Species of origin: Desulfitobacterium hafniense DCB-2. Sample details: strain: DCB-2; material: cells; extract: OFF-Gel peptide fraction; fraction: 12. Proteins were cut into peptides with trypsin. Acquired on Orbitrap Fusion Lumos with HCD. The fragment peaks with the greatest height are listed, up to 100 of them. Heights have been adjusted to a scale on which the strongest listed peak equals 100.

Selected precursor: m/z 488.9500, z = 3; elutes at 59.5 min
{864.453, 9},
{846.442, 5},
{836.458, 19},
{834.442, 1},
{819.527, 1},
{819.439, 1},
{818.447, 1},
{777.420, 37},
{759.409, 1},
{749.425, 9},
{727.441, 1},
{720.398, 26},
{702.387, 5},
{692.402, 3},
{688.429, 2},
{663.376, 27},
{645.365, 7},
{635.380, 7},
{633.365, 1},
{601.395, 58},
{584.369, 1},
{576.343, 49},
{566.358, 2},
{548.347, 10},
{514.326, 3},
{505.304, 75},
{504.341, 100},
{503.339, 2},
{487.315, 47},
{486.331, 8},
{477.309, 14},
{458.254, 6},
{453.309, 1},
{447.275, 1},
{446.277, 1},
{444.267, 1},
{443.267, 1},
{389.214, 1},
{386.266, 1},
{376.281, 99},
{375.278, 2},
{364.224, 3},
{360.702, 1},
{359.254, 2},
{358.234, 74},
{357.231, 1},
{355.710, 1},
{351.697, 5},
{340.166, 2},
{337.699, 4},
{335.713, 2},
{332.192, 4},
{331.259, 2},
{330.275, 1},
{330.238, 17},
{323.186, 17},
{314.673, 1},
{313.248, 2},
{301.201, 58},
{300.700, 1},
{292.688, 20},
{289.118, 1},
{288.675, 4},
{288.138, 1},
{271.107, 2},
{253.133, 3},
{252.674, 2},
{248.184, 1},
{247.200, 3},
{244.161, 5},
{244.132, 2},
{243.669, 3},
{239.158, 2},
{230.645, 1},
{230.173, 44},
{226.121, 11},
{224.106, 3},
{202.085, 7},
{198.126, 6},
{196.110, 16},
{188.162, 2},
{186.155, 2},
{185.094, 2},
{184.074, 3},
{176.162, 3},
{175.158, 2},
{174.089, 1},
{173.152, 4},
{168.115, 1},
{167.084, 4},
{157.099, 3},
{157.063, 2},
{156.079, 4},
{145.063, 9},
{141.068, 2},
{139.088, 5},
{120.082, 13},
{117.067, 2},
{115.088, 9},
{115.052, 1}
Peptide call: (tmt)-QFASGGSPQK(tmt) [firm, 99%]
Modifications: a TMT 6/10/11-plex tag on the N-terminus and a TMT 6/10/11-plex tag on K10; Molecular formula: C59[13C]8H107N15[15N]2O19; Mass error: +9.8 ppm; Backbone bonds with an ion: 9 of 9; Protein: Small ribosomal subunit protein uS12 (rpsL, B8G1W1); Taxon: Desulfitobacterium hafniense; Precursor neutral mass: 1463.828 Da; Order not fixed by the main ion series: none
Assignments: y1 +K(tmt) = 376.281, y2 +Q = 504.341, y2 2+ = 252.674, y3 +P = 601.395, y3 2+ = 301.201, y4 +S = 688.429, b1 +(tmt)-Q = 358.234, b2 +F = 505.304, b3 +A = 576.343, b4 +S = 663.376, b5 +G = 720.398, b6 +G = 777.420, b7 +S = 864.453, y1-NH3 = 359.254, y2-H2O = 486.331, y2-NH3 = 487.315, y2-NH3 2+ = 244.161, y3-NH3 = 584.369, y3-NH3 2+ = 292.688, y4-H2O 2+ = 335.713, y5-H2O = 727.441, y5-H2O 2+ = 364.224, b4-H2O = 645.365, b5-H2O = 702.387, b6-H2O = 759.409, b7-H2O = 846.442, a1 = 330.238, a2 = 477.309, a3 = 548.347, a4 = 635.380, a5 = 692.402, a6 = 749.425, a7 = 836.458, int(GG) = 115.052, int(SG-CO) = 117.067, int(SG) = 145.063, int(SP-CO) = 157.099, int(SP-H2O) = 167.084, int(SGG-H2O) = 184.074, int(SP) = 185.094, int(PQ-CO) = 198.126, int(SGG) = 202.085, int(PQ) = 226.121, int(SGGS) = 289.118, immonium F = 120.082, whole tag = 230.173